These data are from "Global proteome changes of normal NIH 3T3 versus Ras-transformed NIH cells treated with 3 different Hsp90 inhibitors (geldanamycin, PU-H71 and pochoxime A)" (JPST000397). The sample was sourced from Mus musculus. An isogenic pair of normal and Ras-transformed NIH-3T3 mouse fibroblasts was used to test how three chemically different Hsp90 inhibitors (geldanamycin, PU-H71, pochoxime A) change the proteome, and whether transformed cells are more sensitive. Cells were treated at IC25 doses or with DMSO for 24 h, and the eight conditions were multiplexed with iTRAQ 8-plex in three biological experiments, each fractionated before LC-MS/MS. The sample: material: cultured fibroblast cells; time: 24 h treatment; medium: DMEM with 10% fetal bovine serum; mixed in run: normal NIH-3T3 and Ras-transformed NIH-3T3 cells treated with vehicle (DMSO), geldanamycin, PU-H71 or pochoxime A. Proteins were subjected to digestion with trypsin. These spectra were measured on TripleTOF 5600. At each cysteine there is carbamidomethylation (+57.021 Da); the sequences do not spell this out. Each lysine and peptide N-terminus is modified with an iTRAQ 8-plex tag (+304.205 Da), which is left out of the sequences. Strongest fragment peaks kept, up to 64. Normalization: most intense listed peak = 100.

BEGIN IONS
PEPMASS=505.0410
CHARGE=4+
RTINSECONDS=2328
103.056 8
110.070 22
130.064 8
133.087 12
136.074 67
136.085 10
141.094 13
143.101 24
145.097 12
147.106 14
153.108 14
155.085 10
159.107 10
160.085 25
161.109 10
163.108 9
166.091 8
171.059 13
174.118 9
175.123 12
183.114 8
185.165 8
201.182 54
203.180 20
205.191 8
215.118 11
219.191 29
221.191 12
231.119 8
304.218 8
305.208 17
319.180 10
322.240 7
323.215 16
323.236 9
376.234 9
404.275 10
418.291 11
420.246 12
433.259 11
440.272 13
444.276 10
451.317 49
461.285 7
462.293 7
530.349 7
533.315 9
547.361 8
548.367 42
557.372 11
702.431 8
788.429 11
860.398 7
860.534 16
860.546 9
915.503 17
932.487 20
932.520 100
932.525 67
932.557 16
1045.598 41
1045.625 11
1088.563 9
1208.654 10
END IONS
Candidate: RLWGDIYFNPK, secure
Modifications: only the fixed ones
Formula: C82[13C]14H145N23[15N]2O22
Share of listed intensity explained: 30%
Backbone bonds with an ion: 5 of 10
Source protein: 116 kDa U5 small nuclear ribonucleoprotein component (Eftud2, O08810)
Neutral mass: 2016.135 Da
Order taken from the database: R1-D5, F8-N9
What each peak is:
136.074 → imm(Y)
305.208 → tag ion
451.317 → y1
548.367 → y2
557.372 → b2-NH3
915.503 → b5-NH3
932.525 → b5
1045.598 → b6
1208.654 → b7